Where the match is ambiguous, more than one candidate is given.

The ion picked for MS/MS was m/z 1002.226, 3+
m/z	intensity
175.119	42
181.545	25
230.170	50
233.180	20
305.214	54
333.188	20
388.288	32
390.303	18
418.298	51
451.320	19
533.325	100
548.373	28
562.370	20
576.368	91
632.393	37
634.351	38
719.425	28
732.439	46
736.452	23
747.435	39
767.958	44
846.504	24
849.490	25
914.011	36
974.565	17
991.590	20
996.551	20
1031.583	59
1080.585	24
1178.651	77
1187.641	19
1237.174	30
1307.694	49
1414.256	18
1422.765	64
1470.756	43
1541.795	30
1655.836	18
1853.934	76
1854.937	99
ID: [+304.2071]-LDVSK[+304.2071]PTNAYEFGQVLSTISAR
Posterior probability: 99%
Modifications: a TMTpro tag on the N-terminus and a TMTpro tag on K5
Explained intensity: 75%
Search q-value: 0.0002
Protein: Sperm-associated antigen 1 (Spag1, Q80ZX8)
Order not fixed by the main ion series: P6-T7, S17-I19, S20-A21
Fragment annotation:
175.119	42	y1
181.545	25	none
230.170	50	none
233.180	20	none
305.214	54	whole tag
333.188	20	y3
388.288	32	none
390.303	18	a1
418.298	51	b1
451.320	19	none
533.325	100	b2
548.373	28	none
562.370	20	none
576.368	91	b5^2
632.393	37	b3
634.351	38	y6
719.425	28	b4
732.439	46	b8^2
736.452	23	none
747.435	39	y7
767.958	44	b9^2
846.504	24	y8
849.490	25	b10^2
914.011	36	b11^2
974.565	17	y9
991.590	20	none
996.551	20	parent-17^3
1031.583	59	y10
1080.585	24	none
1178.651	77	y11
1187.641	19	none
1237.174	30	none
1307.694	49	y12
1414.256	18	none
1422.765	64	none
1470.756	43	y13
1541.795	30	y14
1655.836	18	y15
1853.934	76	y17
1854.937	99	y17 iso1

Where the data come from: The material is from Mus musculus. Sample details: material: cerebellum; tmt mix: wild type and Fmr1 knockout. The enzyme used for digestion was trypsin. The instrument was Orbitrap Eclipse, and the fragmentation method was HCD.